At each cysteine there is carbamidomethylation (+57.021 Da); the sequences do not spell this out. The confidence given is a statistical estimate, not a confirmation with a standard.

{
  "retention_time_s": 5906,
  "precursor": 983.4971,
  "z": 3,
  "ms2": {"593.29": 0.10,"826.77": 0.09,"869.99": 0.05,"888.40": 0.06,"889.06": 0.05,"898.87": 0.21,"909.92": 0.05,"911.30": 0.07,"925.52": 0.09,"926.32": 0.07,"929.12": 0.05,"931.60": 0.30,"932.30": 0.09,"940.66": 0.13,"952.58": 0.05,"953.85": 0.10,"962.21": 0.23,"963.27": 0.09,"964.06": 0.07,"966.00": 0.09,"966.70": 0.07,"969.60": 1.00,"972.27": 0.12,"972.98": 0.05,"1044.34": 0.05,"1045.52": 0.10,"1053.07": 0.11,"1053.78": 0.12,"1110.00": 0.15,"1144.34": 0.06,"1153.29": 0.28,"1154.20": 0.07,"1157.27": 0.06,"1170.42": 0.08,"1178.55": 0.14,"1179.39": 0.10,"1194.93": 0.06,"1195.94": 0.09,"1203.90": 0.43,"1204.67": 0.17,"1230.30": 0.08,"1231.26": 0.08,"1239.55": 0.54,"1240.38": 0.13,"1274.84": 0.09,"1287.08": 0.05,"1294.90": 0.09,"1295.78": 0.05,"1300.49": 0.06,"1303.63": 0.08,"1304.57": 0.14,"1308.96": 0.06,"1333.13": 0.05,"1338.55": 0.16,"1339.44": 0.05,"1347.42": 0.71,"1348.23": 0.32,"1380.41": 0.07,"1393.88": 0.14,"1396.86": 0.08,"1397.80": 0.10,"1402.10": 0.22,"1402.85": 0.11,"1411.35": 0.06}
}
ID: (+43.01)-LVSEATSLQGVTRTNVSSRYYPYGEK - moderate, 75%; or something unlisted - very weak, 25%
Measured neutral mass: 2947.469 Da
Peak annotations:
y24++ 1347.42
y22++ 1239.55
y21++ 1203.90
y25+++ 931.60
y20++ 1153.29
b25++ 1402.10
y19++ 1110.00
b21++ 1178.55
y18++ 1053.07
y5 593.29
y25++ 1396.86
y23++ 1303.63
y22-H2O++ 1230.30
b23++ 1308.96

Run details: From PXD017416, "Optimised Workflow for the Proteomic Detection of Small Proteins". Species sampled: Bacillus subtilis subsp. subtilis str. 168. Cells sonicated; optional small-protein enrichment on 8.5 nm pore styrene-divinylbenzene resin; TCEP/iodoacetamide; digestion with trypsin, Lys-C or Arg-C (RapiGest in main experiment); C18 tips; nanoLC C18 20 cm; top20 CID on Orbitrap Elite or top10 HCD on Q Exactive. Experimental condition: strain: 168 trp+; material: cells; extract: Lys-C digest; method: LTQ Orbitrap Elite, CID. Enzyme: trypsin. Precursors were fragmented using CID. Fragments were measured at unit resolution, so match them within 0.5 m/z.